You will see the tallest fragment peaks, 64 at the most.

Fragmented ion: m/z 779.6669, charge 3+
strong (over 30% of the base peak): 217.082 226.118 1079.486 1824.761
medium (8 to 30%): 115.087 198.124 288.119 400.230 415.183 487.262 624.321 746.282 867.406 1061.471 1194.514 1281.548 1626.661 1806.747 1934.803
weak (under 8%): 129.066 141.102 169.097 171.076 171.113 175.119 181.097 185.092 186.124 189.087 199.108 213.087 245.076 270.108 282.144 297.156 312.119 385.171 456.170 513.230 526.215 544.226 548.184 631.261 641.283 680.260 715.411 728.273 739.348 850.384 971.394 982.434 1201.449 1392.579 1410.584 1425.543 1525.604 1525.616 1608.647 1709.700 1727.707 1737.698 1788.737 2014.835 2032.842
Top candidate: TDAPQPTTDESDPDQDHSPQR
Est. probability: 0.99
Mods: none | Precursor mass error: -0.0 ppm | Intensity explained: 85% | Neutral mass: 2335.979 Da
Ion assignments:
- int(AP-28), 141.102
- int(AP), 169.097
- int(PT-28), 171.113
- y1, 175.119
- int(PT-18), 181.097
- int(SP), 185.092
- a2, 189.087
- int(PQ-28), 198.124
- int(PT), 199.108
- int(DP), 213.087
- b2, 217.082
- int(PQ), 226.118
- int(DE), 245.076
- b3-18, 270.108
- b3, 288.119
- int(APQ), 297.156
- b4, 385.171
- y3, 400.230
- int(PTTD), 415.183
- int(DPDQ), 456.170
- y4, 487.262
- b5, 513.230
- int(PTTDE), 544.226
- y5, 624.321
- int(PTTDES), 631.261
- y11^2, 641.283
- int(PDQDHS), 680.260
- y6, 739.348
- y7-17, 850.384
- y7, 867.406
- y8, 982.434
- y9-18, 1061.471
- y9, 1079.486
- y10, 1194.514
- y11, 1281.548
- y12-18, 1392.579
- y12, 1410.584
- y13, 1525.616
- y14-18, 1608.647
- y14, 1626.661
- y15-18, 1709.700
- y15, 1727.707
- y16-18, 1806.747
- y16, 1824.761
- y17-18, 1934.803
- y18-17, 2032.842

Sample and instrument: The study covers Spodoptera frugiperda and Trichoplusia ni. The sample: strain: Sf21; material: cells; extract: tryptic peptides, high pH reversed-phase prefractionated; method: MaxQuant Andromeda peak list, HCD FTMS. Digestion was done with trypsin. Note that fragments of known charge are reported as if singly charged.